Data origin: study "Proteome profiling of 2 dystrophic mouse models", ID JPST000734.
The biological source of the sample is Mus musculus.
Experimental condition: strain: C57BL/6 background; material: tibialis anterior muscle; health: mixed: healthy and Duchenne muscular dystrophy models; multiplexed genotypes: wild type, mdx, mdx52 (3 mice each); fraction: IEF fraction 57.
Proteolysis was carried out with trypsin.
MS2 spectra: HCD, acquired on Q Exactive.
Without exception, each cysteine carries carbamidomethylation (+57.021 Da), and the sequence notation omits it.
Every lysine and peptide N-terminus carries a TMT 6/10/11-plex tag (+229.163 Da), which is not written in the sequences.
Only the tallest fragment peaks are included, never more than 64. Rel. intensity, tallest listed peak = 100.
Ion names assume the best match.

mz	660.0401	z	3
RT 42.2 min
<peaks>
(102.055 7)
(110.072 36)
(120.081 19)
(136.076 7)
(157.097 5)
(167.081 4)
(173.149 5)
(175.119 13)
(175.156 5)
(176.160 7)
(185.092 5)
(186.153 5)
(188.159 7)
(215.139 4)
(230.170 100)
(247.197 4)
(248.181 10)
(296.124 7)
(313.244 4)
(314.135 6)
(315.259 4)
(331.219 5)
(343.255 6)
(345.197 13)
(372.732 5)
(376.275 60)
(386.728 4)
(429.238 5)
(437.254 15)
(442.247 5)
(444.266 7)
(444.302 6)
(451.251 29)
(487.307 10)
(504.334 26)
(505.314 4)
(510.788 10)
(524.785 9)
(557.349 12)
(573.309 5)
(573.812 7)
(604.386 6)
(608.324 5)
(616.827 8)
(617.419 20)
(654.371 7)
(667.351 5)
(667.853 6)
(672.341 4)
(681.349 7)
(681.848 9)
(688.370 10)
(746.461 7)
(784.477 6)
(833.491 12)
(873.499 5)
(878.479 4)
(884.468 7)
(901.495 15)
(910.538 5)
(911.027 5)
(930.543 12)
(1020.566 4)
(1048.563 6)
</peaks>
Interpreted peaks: y1 +K (376.275), y2 +Q (504.334), y3 +L (617.419), y4 +E (746.461), y5 +S (833.491), y6 +P (930.543), b1 +D (345.197), b5^2 (386.728), b6 +E (901.495), b6^2 (451.251), b7 +F (1048.563), b7^2 (524.785), b8^2 +P (573.309), b9^2 +S (616.827), b10^2 +E (681.349), y2-17 (487.307), b6-17 (884.468), b6-18^2 (442.247), b10-18^2 (672.341), a6 (873.499), a7 (1020.566), internal-PS-28 (157.097), internal-PS-18 (167.081), internal-PS (185.092), internal-LT (215.139), internal-PSE-18 (296.124), internal-PSE (314.135), imm E (102.055), imm F (120.081), cleaved tag (230.170), b8^2 13C (573.812), b10^2 13C (681.848)
Best candidate: DRGLTEFPSELQK, 99%
Monoisotopic mass: 1977.0937 Da | Precursor error: +2.4 ppm | Share of listed intensity explained: 64% | Cleavages seen: 9 of 12 | Species: Mus musculus | Precursor neutral mass: 1977.098 Da | Order taken from the database: R2-T5